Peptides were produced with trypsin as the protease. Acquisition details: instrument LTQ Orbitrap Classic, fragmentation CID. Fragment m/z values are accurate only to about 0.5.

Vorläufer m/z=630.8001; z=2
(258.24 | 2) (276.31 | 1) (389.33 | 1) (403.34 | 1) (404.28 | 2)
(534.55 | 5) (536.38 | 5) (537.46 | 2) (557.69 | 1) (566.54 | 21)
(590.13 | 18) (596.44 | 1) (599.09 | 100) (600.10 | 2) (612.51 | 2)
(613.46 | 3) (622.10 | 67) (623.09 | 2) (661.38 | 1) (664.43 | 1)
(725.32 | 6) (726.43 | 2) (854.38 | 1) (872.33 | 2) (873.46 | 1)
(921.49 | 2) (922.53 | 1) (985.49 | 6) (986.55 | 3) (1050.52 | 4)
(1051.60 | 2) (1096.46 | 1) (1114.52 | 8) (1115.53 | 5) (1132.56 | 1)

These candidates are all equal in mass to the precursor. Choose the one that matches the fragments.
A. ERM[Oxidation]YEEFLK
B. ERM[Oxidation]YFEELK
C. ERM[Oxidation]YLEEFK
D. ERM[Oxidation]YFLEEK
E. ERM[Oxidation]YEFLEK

ERM[Oxidation]YEFLEK, option E.

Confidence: 0.99
Peaks accounted for: 536.38 y4, 537.46 y4 isotope, 566.54 y8^2+, 622.10 p-H2O^2+, 725.32 b5, 726.43 b5 isotope, 854.38 b6-H2O, 872.33 b6, 873.46 b6 isotope, 985.49 b7, 986.55 b7 isotope, 1096.46 b8-H2O